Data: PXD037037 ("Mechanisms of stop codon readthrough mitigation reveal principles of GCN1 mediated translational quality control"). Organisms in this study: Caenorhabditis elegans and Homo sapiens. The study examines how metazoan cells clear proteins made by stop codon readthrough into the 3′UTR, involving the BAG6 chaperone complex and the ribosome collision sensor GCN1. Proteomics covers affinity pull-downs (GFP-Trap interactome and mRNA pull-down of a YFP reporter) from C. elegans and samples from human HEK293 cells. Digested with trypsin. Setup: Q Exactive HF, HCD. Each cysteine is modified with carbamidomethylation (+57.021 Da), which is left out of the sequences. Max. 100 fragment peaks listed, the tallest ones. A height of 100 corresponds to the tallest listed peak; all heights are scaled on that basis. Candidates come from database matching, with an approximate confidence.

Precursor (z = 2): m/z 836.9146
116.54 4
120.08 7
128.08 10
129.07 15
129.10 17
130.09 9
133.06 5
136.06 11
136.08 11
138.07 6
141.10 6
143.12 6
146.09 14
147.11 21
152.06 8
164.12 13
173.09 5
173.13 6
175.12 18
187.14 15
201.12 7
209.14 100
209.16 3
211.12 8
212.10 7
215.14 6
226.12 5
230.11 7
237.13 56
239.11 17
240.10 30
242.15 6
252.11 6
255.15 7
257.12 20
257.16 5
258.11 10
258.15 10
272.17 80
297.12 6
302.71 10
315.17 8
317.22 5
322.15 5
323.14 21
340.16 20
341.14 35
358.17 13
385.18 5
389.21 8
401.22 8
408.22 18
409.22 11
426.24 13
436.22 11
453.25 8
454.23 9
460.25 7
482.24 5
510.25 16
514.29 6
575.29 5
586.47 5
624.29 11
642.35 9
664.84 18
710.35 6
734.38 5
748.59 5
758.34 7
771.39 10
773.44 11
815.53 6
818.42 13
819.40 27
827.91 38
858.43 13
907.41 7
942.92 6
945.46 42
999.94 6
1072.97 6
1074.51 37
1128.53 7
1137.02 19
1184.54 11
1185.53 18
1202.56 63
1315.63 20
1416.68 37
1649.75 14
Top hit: QQTIQESSEQLEPR [very high, 99%]
PTMs: none; Molecular formula: C68H113N21O28; Cleavages seen: 12 of 13; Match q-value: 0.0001; Source protein: Regulator of spindle assembly protein 2 (rsa-2, G5EFV3); Precursor neutral mass: 1671.815 Da
Interpreted peaks: y(1)+ 175.12, internal-TI-CO 187.14, internal-QT-H2O 212.10, internal-TI 215.14, internal-QT 230.11, b(2)-H2O+ 239.11, b(2)-NH3+ 240.10, y(2)-NH3+ 255.15, b(2)+ 257.12, internal-QE 258.11, y(2)+ 272.17, b(3)-H2O+ 340.16, b(3)-NH3+ 341.14, b(3)+ 358.17, y(3)+ 401.22, b(4)-H2O+ 453.25, b(4)-NH3+ 454.23, y(4)+ 514.29, y(5)+ 642.35, b(6)-H2O+ 710.35, y(6)+ 771.39, precursor-H2O++ 827.91, y(7)+ 858.43, y(8)+ 945.46, y(9)+ 1074.51, y(10)-H2O+ 1184.54, y(10)-NH3+ 1185.53, y(10)+ 1202.56, y(11)+ 1315.63, y(12)+ 1416.68